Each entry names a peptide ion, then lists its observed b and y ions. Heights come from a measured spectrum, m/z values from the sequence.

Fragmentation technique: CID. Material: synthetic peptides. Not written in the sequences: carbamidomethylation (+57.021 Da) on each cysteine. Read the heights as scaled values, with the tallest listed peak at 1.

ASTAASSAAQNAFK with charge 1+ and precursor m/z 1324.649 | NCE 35
402.198 <0.03> [b5]
479.261 <0.28> [y4]
489.230 <0.05> [b6]
576.262 <0.06> [b7]
607.320 <0.37> [y5]
647.299 <0.10> [b8]
678.357 <0.84> [y6]
718.337 <0.16> [b9]
749.394 <0.50> [y7]
836.426 <0.56> [y8]
846.395 <0.16> [b10]
923.458 <1.00> [y9]
960.438 <0.23> [b11]
994.495 <0.66> [y10]
1031.475 <0.90> [b12]
1065.532 <0.47> [y11]
1166.580 <0.45> [y12]
1178.544 <0.28> [b13]
1253.612 <0.12> [y13]

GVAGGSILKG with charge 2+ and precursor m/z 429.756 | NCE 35
157.097 <0.23> [b2]
204.134 <0.20> [y2]
228.134 <0.12> [b3]
285.156 <0.06> [b4]
317.218 <0.07> [y3]
342.177 <0.04> [b5]
351.711 <0.24> [y8^2+]
392.240 <1.00> [b9^2+]
401.245 <0.03> [y9^2+]
517.334 <0.05> [y5]
542.293 <0.05> [b7]
574.356 <0.10> [y6]
631.377 <0.28> [y7]
655.377 <0.39> [b8]
702.414 <0.80> [y8]

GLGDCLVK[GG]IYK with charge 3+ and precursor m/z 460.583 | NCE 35
171.113 <0.04> [b2]
310.176 <0.02> [y2]
333.203 <0.01> [y4^2+]
423.260 <0.02> [y3]
519.294 <0.03> [y7^2+]
576.808 <0.02> [y8^2+]
605.318 <1.00> [y9^2+]
616.276 <0.01> [b6]
665.398 <0.02> [y4]

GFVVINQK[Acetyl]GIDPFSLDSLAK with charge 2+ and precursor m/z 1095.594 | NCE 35
331.234 <0.01> [y3]
403.234 <0.06> [b4]
418.266 <0.06> [y4]
516.318 <0.07> [b5]
533.293 <0.08> [y5]
546.782 <0.01> [y10^2+]
630.361 <0.03> [b6]
631.835 <0.01> [y12^2+]
646.377 <0.05> [y6]
655.859 <0.03> [b12^2+]
716.888 <0.01> [y13^2+]
733.409 <0.21> [y7]
758.420 <0.07> [b7]
829.451 <0.03> [b15^2+]
837.938 <0.06> [y15^2+]
880.477 <0.04> [y8]
886.965 <0.02> [b16^2+]
894.481 <0.11> [y16^2+]
928.525 <0.32> [b8]
930.481 <0.03> [b17^2+]
944.015 <0.08> [y17^2+]
977.530 <1.00> [y9]
985.547 <0.07> [b9]
987.023 <0.03> [b18^2+]
993.549 <0.04> [y18^2+]
1022.541 <0.03> [b19^2+]
1067.083 <0.04> [y19^2+]
1098.631 <0.02> [b10]
1205.641 <0.15> [y11]
1213.658 <0.38> [b11]
1262.663 <0.93> [y12]
1432.768 <0.28> [y13]
1457.779 <0.16> [b13]
1544.811 <0.04> [b14]
1560.827 <0.08> [y14]
1657.895 <0.12> [b15]
1674.870 <0.28> [y15]
1772.922 <0.06> [b16]
1787.954 <0.07> [y16]
1859.954 <0.02> [b17]
1973.038 <0.08> [b18]

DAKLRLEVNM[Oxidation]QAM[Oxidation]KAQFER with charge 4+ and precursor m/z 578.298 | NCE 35
396.213 <0.01> [b10^3+]
451.230 <0.02> [y3]
463.232 <0.05> [y7^2+]
495.571 <0.01> [y12^3+]
498.750 <0.03> [y8^2+]
511.590 <0.02> [b13^3+]
520.298 <0.02> [b9^2+]
538.585 <0.01> [y13^3+]
554.289 <0.04> [b14^3+]
562.779 <1.00> [y9^2+]
628.314 <0.03> [y15^3+]
636.297 <0.02> [y10^2+]
650.326 <0.06> [y5]
657.845 <0.02> [b11^2+]
666.008 <0.21> [y16^3+]
693.319 <0.03> [y11^2+]
697.436 <0.01> [b6]
708.707 <0.16> [y17^3+]
712.691 <0.02> [b18^3+]
732.386 <0.02> [y18^3+]
742.853 <0.01> [y12^2+]
766.882 <0.02> [b13^2+]
778.421 <0.02> [y6]
925.547 <0.02> [b8]

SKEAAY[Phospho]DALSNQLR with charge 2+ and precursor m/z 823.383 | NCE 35
288.203 <0.09> [y2]
345.177 <0.16> [b3]
401.233 <0.01> [y7^2+]
416.262 <0.26> [y3]
458.676 <0.02> [b8^2+]
487.251 <0.13> [b5]
515.218 <0.04> [b9^2+]
530.305 <0.28> [y4]
558.734 <0.02> [b10^2+]
580.261 <0.04> [y9^2+]
615.756 <0.03> [b11^2+]
617.337 <1.00> [y5]
651.298 <0.04> [y11^2+]
679.785 <0.03> [b12^2+]
715.819 <0.14> [y12^2+]
730.421 <0.65> [y6]
736.327 <0.03> [b13^2+]
779.867 <0.20> [y13^2+]
801.458 <0.86> [y7]
845.308 <0.35> [b7]
916.345 <0.64> [b8]
1029.429 <0.65> [b9]
1116.461 <0.13> [b10]
1159.514 <0.56> [y9]
1230.551 <0.69> [y10]
1301.589 <0.74> [y11]
1358.562 <0.09> [b12]
1430.631 <0.19> [y12]
1471.646 <0.18> [b13]